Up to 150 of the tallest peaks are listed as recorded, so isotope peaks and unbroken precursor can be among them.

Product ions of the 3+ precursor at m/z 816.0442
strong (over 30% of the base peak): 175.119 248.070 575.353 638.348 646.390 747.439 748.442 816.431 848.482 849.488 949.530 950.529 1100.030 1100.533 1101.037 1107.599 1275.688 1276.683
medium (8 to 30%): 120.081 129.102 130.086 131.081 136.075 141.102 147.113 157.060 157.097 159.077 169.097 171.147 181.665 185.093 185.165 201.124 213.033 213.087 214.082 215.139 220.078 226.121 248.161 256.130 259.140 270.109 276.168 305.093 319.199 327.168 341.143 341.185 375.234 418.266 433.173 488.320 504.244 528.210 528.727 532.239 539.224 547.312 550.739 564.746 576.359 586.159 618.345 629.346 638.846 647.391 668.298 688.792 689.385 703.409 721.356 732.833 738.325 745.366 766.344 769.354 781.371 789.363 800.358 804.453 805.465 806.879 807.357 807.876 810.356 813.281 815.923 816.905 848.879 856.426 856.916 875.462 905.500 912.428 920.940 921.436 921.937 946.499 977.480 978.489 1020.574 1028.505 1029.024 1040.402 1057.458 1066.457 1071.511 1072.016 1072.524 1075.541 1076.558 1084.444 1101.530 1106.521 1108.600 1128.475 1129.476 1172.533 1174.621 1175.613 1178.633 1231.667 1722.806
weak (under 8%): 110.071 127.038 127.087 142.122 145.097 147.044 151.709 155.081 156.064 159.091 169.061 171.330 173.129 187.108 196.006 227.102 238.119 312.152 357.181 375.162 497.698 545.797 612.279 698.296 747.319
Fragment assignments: 110.071 Imm-H | 129.102 y1-H2O | 130.086 y1-NH3 | 147.113 y1 | 159.091 Imm-W | 201.124 y4-NH3++ | 220.078 a2 | 248.070 b2 | 248.161 y2 | 305.093 b3 | 319.199 y3 | 418.266 y4 | 547.312 y5 | 618.345 y6 | 689.385 y7 | 806.879 y15++ | 856.426 y16++ | 875.462 y8 | 912.428 y17-NH3++ | 920.940 y17++ | 921.436 y17++ iso1 | 921.937 y17++ iso2 | 946.499 y9 | 977.480 y18++ | 1071.511 y20++ | 1072.016 y20++ iso1 | 1072.524 y20++ iso2 | 1075.541 y10 | 1100.030 y21++ | 1100.533 y21++ iso1 | 1101.037 y21++ iso2 | 1101.530 y21++ iso3 | 1174.621 y11
Sequences that fit:
- SC(+57.02)GSTIEVGDHEVEAWAAEVATK 99%
Modifications: carbamidomethylation on C2
Formula: C103H160N28O39S
Mass error: -0.4 ppm
Explained intensity: 25%
Cleavages seen: 17 of 22
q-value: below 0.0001
Organism: Mycobacterium tuberculosis
Residues the ladder does not order: S1-C2, S4-T5, G9-E12

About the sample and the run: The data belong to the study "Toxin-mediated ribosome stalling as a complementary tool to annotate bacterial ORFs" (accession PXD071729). Sampled organism(s): Mycobacterium tuberculosis H37Rv. Proteins were digested with trypsin. MS/MS acquired on Orbitrap Eclipse.